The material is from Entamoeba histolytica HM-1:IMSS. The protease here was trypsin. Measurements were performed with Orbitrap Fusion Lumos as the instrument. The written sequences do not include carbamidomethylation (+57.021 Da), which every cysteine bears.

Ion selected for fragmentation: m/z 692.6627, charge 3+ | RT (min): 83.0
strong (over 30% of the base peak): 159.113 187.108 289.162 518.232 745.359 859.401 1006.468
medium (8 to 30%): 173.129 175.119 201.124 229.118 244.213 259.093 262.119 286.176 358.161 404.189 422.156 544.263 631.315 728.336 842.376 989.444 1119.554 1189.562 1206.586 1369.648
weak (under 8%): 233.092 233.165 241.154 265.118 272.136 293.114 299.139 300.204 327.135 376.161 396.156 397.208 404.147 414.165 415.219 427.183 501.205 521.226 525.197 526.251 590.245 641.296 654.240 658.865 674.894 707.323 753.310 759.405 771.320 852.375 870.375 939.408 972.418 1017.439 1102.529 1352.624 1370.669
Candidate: SVVEEYYSIFNNLNDNR - very high, 99%
Modified residues: none; Elemental formula: C91H134N24O32; Mass error: +3.2 ppm; Bond coverage: 15 of 16; Protein match: ATP/GTP-binding protein, putative (EHI_008100, C4LYE5); Position in protein: 81-97; Precursor neutral mass: 2074.966 Da; Residues whose order the peaks leave open: S1-V2
Fragment annotation: 159.113 a2, 173.129 internal SI-28, 175.119 y1, 187.108 b2, 201.124 internal SI, 229.118 internal VE, 259.093 internal EE, 262.119 internal FN, 265.118 internal EY-28, 272.136 y2-17, 286.176 b3, 289.162 y2, 293.114 internal EY, 299.139 internal YY-28, 327.135 internal YY, 358.161 internal VEE, 376.161 internal FNN, 396.156 internal YYS-18, 397.208 b4-18, 404.147 internal EEY-18, 404.189 y3, 414.165 internal YYS, 415.219 b4, 422.156 internal EEY, 501.205 y4-17, 518.232 y4, 521.226 internal VEEY, 526.251 b5-18, 544.263 b5, 631.315 y5, 707.323 b6, 728.336 y6-17, 745.359 y6, 842.376 y7-17, 852.375 b7-18, 859.401 y7, 939.408 b8-18, 989.444 y8-17, 1006.468 y8, 1102.529 y9-17, 1119.554 y9, 1189.562 y10-17, 1206.586 y10, 1352.624 y11-17, 1369.648 y11